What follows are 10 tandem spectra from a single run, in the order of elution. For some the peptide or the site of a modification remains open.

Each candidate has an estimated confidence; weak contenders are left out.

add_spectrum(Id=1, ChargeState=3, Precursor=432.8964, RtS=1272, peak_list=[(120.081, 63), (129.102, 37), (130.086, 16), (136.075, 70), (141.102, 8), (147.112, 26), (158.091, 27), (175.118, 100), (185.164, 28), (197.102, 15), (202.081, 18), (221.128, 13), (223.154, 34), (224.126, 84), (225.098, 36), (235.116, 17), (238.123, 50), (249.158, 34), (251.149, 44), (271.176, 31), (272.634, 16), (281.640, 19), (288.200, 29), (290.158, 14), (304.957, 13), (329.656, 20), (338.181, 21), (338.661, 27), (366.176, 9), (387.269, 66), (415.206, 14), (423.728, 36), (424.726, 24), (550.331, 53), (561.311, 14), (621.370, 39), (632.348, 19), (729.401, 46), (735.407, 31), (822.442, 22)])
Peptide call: HLSHSNAYVIR
Match confidence: 0.99
Other possibilities: -
Fragment matches: 175.118 (y1) | 136.075 (imm Y) | 387.269 (y3) | 550.331 (y4) | 238.123 (b4^2) | 251.149 (b2) | 621.370 (y5) | 225.098 (internal-SH) | 223.154 (a2) | 735.407 (y6) | 271.176 (y2-NH3) | 288.200 (y2) | 338.661 (b6^2) | 158.091 (y1-NH3) | 822.442 (y7) | 338.181 (b3) | 329.656 (b6-H2O^2) | 281.640 (b5^2) | 202.081 (internal-SN) | 272.634 (b5-H2O^2) | 197.102 (internal-SH-CO)

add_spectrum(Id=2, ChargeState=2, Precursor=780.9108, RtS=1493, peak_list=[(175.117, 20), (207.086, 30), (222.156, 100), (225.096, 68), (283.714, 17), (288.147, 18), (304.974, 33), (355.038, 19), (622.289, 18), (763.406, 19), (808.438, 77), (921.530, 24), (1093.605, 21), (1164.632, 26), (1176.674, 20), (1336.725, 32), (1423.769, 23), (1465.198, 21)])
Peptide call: HSTAATALPLSHGAAR
Match confidence: 0.90
Other possibilities: -
Fragment matches: 808.438 (y8) | 225.096 (b2) | 1336.725 (y14) | 207.086 (b2-H2O) | 1164.632 (y12) | 921.530 (y9) | 1423.769 (y15) | 1093.605 (y11) | 175.117 (y1) | 622.289 (b7-H2O)

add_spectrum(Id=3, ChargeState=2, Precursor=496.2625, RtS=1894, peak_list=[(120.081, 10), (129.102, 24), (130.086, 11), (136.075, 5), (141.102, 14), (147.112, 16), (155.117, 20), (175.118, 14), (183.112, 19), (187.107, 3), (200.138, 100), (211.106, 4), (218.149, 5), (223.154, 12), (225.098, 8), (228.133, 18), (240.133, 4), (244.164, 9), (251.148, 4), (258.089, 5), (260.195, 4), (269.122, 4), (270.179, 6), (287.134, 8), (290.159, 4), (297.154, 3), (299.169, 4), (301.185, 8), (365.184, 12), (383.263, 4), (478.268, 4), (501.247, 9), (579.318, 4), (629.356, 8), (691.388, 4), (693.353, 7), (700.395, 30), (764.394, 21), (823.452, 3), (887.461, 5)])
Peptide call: NIANTLM[Oxidation]AK
Match confidence: 0.99
Other possibilities: -
Fragment matches: 200.138 (a2) | 700.395 (y7-CH4SO) | 129.102 (y1-H2O) | 764.394 (y7) | 228.133 (b2) | 147.112 (y1) | 365.184 (y3) | 130.086 (y1-NH3) | 287.134 (internal-ANT) | 301.185 (y3-CH4SO) | 629.356 (y6-CH4SO) | 693.353 (y6) | 218.149 (y2) | 290.159 (y5^2) | 211.106 (b2-NH3) | 299.169 (b3) | 269.122 (internal-ANT-H2O) | 579.318 (y5) | 478.268 (y4)

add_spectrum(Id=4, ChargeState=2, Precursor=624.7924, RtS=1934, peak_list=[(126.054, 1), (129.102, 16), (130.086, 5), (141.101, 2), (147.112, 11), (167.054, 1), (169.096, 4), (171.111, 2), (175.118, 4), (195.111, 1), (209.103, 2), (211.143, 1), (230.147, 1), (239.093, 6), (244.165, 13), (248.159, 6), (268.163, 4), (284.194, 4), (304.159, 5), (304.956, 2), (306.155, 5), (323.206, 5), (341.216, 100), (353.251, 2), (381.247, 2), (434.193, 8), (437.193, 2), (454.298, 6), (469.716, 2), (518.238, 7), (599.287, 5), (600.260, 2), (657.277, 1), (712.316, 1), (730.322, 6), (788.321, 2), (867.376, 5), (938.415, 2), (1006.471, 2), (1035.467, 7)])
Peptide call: GGVPAHMYGMTK
Match confidence: 0.99
Other possibilities: -
Fragment matches: 129.102 (y1-H2O) | 147.112 (y1) | 434.193 (y7^2) | 1035.467 (y9) | 518.238 (y9^2) | 248.159 (y2) | 730.322 (y6) | 867.376 (y7) | 306.155 (internal-PAH) | 130.086 (y1-NH3) | 599.287 (y5) | 268.163 (internal-VPA) | 938.415 (y8) | 437.193 (internal-PAHM) | 469.716 (y8^2) | 600.260 (internal-PAHMY) | 657.277 (internal-PAHMYG) | 230.147 (y2-H2O) | 712.316 (y6-H2O)

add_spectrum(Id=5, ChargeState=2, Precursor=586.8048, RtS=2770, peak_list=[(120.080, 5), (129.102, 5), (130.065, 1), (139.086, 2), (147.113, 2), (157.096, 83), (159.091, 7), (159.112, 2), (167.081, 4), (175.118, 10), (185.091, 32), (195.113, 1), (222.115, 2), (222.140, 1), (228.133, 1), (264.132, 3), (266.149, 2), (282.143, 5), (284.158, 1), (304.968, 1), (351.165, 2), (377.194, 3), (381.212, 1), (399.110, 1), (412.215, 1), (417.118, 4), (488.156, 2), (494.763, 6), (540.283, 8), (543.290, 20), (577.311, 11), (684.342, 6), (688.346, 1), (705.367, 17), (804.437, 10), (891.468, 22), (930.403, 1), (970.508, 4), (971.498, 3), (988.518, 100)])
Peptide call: SPPSVQSLAMR
Match confidence: 0.99
Other possibilities: -
Fragment matches: 988.518 (y9) | 157.096 (a2) | 185.091 (b2) | 891.468 (y8) | 543.290 (y10^2) | 705.367 (y6) | 577.311 (y5) | 175.118 (y1) | 804.437 (y7) | 494.763 (y9^2) | 282.143 (b3) | 167.081 (b2-H2O) | 970.508 (y9-H2O) | 971.498 (y9-NH3) | 264.132 (b3-H2O) | 377.194 (y3) | 351.165 (b4-H2O) | 266.149 (internal-PSV-H2O) | 228.133 (internal-VQ) | 195.113 (internal-PP) | 412.215 (internal-PSVQ) | 284.158 (internal-PSV) | 381.212 (internal-PPSV) | 688.346 (y6-NH3)

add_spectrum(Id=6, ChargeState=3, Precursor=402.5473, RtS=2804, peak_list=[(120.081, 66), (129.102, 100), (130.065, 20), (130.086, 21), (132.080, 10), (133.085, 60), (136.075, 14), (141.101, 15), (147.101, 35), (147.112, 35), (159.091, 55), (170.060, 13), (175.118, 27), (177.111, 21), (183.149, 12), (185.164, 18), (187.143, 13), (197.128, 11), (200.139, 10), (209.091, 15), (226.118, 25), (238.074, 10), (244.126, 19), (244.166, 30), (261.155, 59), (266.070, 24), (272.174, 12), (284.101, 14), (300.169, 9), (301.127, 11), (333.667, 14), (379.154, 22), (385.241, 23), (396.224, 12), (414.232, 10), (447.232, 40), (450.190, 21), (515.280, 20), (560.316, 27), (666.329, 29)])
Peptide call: ADKVTMLWNK
Match confidence: 0.99
Other possibilities: -
Fragment matches: 129.102 (y1-H2O) | 261.155 (y2) | 159.091 (imm W) | 447.232 (y3) | 147.112 (y1) | 560.316 (y4) | 130.086 (y1-NH3) | 515.280 (b5) | 244.126 (y2-NH3) | 396.224 (b4-H2O) | 414.232 (b4)

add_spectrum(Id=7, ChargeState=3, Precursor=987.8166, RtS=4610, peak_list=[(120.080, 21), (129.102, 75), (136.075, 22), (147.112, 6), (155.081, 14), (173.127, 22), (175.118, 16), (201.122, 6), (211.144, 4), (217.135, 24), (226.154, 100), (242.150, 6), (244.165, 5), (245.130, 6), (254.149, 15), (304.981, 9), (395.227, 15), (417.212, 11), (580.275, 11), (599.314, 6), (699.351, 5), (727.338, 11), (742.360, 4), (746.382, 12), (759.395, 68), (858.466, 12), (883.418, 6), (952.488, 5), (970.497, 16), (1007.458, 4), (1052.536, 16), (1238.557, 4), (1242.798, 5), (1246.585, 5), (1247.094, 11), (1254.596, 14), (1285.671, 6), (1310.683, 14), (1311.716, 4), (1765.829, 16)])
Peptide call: MLPKPGVYYFPWEVSDGHVPEGSTLR
Match confidence: 0.90
Other possibilities: -
Fragment matches: 759.395 (y7) | 217.135 (a2) | 136.075 (imm Y) | 120.080 (imm F) | 175.118 (y1) | 1765.829 (y16) | 1052.536 (y10) | 254.149 (internal-PGV) | 1254.596 (y12) | 858.466 (y8) | 580.275 (internal-PGVYY) | 417.212 (internal-PGVY) | 727.338 (internal-PGVYYF) | 1247.094 (y22^2 iso1) | 245.130 (b2) | 883.418 (y16^2) | 1246.585 (y22^2) | 742.360 (y7-NH3)

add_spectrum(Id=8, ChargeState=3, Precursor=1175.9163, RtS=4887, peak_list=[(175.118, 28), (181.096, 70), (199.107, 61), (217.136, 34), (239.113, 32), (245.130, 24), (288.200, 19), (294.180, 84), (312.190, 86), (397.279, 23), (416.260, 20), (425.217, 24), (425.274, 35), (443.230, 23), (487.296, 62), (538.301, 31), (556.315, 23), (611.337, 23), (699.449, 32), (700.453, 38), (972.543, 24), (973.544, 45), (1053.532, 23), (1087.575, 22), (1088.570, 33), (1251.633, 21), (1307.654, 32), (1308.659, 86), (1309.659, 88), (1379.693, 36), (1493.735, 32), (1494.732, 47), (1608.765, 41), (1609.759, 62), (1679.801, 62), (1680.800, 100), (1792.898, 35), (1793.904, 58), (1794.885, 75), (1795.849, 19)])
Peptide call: THPVHPELVSGTFLC[Carbamidomethyl]LDC[Carbamidomethyl]QTVIKDVEQQFK
Match confidence: 0.60
Other possibilities: -
Fragment matches: 1308.659 (b23-NH3^2) | 294.180 (y2) | 239.113 (b2) | 1053.532 (y17-H2O^2)

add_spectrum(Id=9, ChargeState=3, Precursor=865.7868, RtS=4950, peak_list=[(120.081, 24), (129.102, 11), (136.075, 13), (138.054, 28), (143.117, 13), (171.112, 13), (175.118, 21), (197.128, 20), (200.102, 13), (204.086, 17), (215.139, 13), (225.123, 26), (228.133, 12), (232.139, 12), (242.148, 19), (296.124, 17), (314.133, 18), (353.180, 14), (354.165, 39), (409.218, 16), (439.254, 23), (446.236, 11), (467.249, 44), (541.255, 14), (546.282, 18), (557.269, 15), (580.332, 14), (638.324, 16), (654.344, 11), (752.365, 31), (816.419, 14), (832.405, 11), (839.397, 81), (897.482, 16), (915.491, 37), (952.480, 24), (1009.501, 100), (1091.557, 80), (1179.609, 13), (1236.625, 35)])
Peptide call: [Gln->pyro-Glu]-QLEILQLAQAQGLDPPSHHFELK
Match confidence: 0.60
Other possibilities: -
Fragment matches: 1091.557 (y9) | 467.249 (b4) | 354.165 (b3) | 225.123 (b2) | 120.081 (imm F) | 439.254 (a4) | 197.128 (a2) | 546.282 (y9^2) | 580.332 (b5) | 129.102 (y1-H2O)

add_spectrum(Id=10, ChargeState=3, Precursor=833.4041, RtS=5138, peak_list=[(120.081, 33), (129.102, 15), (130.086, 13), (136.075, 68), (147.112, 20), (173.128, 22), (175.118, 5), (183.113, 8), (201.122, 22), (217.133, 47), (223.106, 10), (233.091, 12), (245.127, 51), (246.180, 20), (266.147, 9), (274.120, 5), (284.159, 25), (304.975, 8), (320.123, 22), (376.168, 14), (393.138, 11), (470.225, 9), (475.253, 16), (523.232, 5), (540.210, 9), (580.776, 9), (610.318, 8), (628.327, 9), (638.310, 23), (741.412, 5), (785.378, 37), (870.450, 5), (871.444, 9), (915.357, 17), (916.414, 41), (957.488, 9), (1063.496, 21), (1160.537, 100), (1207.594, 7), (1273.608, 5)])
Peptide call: LSTVSGTLESYSLPFMFYNDVK
Match confidence: 0.90
Other possibilities: -
Fragment matches: 1160.537 (y9) | 136.075 (imm Y) | 245.127 (internal-PF) | 217.133 (internal-PF-CO) | 916.414 (y7) | 785.378 (y6) | 120.081 (imm F) | 284.159 (b3-H2O) | 638.310 (y5) | 173.128 (a2) | 201.122 (b2) | 1063.496 (y8) | 147.112 (y1) | 246.180 (y2) | 475.253 (y4) | 129.102 (y1-H2O) | 376.168 (internal-PFM) | 130.086 (y1-NH3) | 393.138 (internal-YND) | 957.488 (b10-H2O) | 628.327 (b7-H2O) | 540.210 (internal-FYND) | 580.776 (y9^2) | 183.113 (b2-H2O) | 741.412 (b8-H2O) | 523.232 (internal-PFMF) | 870.450 (b9-H2O) | 1273.608 (y10)

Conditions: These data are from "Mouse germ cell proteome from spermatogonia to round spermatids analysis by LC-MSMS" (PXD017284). The sample was sourced from Mus musculus. Sample details: material: male germ cells; fraction: fraction 4. Protein digestion was performed with trypsin. Acquisition details: instrument Q Exactive HF, fragmentation HCD.